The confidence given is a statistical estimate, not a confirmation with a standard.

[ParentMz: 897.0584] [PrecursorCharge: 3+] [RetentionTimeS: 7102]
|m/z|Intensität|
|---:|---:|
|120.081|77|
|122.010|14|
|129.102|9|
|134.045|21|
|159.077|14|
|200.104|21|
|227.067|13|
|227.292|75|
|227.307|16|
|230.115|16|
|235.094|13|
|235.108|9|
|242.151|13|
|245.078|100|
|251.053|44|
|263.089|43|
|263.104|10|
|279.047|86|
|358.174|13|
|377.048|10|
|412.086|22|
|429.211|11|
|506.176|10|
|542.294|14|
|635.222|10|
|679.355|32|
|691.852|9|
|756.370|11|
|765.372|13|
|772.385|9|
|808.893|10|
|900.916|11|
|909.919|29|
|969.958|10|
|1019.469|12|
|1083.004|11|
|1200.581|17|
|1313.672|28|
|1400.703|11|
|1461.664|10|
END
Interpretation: TGAQAIHPGYGFLSESSDFAQLC(mmts)ED
Confidence in the match: 99%
PTMs: methylthio (MMTS) blocking on C23; Molecular formula: C116H169N29O41S2; Calculated monoisotopic mass: 2688.1472 Da; Explained intensity: 78%; Bonds covered: 16 of 24; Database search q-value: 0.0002; Stretches of unproven order: T1-G2, P8-F12, S17-D18, F19-Q21
Peaks accounted for: y1 (134.05), y2 (263.09), y3 (412.09), b2 (159.08), b3 (230.12), b4 (358.17), b5 (429.21), b6 (542.29), b7 (679.36), b12 (1200.58), b13 (1313.67), b14 (1400.70), b15^2 (765.37), b16^2 (808.89), b18^2 (909.92), b21^2 (1083.00), y2-H2O (245.08), y5-H2O (635.22), b14-H2O^2 (691.85), b15-H2O^2 (756.37), b18-H2O^2 (900.92), internal AQ (200.10), internal DF-CO (235.11), internal QL (242.15), internal C(mmts)E-CO (251.05), internal DF (263.10), internal C(mmts)E (279.05), imm F (120.08)

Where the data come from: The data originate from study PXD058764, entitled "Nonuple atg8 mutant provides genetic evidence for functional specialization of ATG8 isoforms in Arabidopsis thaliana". Sample species: Arabidopsis thaliana. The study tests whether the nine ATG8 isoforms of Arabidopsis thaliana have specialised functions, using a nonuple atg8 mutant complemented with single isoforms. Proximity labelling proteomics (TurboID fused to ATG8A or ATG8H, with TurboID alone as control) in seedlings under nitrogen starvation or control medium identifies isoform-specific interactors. Sample details: strain: Col-0; material: seedlings, 7-day-old; extract: streptavidin pull-down of biotinylated proteins, on-bead trypsin digest. The peptides result from digestion with trypsin. Setup: Orbitrap Exploris 480, HCD.